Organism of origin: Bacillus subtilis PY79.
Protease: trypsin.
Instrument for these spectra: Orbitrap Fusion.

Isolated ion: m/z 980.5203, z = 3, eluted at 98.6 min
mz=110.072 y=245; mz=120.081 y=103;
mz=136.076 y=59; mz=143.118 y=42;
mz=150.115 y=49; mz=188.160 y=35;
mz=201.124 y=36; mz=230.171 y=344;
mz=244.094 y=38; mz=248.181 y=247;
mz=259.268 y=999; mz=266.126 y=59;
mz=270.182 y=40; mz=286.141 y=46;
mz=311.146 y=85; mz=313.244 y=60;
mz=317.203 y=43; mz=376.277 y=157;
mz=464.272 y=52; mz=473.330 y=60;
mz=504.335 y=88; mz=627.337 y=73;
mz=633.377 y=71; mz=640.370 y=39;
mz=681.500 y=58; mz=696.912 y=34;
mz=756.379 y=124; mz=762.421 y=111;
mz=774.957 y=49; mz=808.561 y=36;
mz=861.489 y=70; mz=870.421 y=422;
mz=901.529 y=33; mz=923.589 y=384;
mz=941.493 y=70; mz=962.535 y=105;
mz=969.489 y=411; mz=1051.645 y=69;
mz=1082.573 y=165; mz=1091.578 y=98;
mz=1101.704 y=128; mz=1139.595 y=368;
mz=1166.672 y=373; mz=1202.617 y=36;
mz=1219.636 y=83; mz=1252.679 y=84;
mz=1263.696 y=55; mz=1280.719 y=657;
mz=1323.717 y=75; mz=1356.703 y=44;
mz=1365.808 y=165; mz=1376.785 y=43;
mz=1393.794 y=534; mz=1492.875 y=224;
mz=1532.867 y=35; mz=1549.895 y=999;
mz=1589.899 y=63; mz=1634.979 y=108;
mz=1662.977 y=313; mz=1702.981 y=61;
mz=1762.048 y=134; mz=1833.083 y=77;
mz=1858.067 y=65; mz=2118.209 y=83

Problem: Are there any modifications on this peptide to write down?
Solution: Yes. Modification entry: a TMT 6/10/11-plex tag on the N-terminus and a TMT 6/10/11-plex tag on K21.

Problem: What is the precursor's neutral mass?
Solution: It comes to 2938.539 Da, via (m/z − 1.00728) × 3.

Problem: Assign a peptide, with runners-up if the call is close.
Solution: (+229.16)-SFYENVLGLAFLHQETVEEQK(+229.16) (confident)

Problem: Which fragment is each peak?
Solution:
870.421 → b_5
969.489 → b_6
1139.595 → b_8
230.171 → cleaved tag
110.072 → imm(H)
1082.573 → b_7
376.277 → y_1
756.379 → b_4
762.421 → y_4
962.535 → y_6
120.081 → imm(F)
1091.578 → y_7
504.335 → y_2
1252.679 → b_9
1219.636 → y_8
1323.717 → b_10
627.337 → b_3
633.377 → y_3
941.493 → a_6
861.489 → y_5
136.076 → imm(Y)
464.272 → b_2
1356.703 → y_9
317.203 → b_1
270.182 → int VLG
1202.617 → y_8-NH3

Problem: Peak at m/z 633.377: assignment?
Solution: What appears at m/z 633.377 is y_3, namely the last 3 residues (EQK), charge 1+.

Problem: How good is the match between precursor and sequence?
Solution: Against the calculated m/z of 980.5233, the error is -3.1 ppm.

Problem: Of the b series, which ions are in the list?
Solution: b1, b2, b3, b4, b5, b6, b7, b8, b9 and b10.

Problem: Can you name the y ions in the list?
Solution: y1, y2, y3, y4, y5, y6, y7, y8 and y9.